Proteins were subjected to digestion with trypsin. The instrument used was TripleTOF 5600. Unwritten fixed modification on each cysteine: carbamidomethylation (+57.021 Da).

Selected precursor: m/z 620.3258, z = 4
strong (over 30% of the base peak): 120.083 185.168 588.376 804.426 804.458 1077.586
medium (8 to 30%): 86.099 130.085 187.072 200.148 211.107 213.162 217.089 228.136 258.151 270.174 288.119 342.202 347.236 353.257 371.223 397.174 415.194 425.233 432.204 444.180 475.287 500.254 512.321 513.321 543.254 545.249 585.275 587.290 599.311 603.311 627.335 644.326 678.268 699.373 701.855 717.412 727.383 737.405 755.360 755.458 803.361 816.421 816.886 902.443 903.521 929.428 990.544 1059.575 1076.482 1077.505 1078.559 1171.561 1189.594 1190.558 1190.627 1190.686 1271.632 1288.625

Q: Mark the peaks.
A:
y3 +SLK	347.236
y4 +Q	475.287
y5 +L	588.376
y6 +E	717.412
y7 +S	804.458
y8 +V	903.521
y9 +S	990.544
y10 +S	1077.586
y11 +I	1190.686
b2 +LV	213.162
b3 +E	342.202
b5 +GL	512.321
b6 +D	627.335
b11	1189.594
b12 +V	1288.625
y1-NH3	130.085
y10-H2O	1059.575
b11-H2O	1171.561
b12-NH3	1271.632
a2	185.168
EG internal	187.072
TGE internal	288.119
imm L/I	86.099
imm F	120.083

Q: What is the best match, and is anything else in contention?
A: LVEGLDQFTGEVISSVSELQSLK
Match confidence: 99%

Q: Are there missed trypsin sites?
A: No missed sites.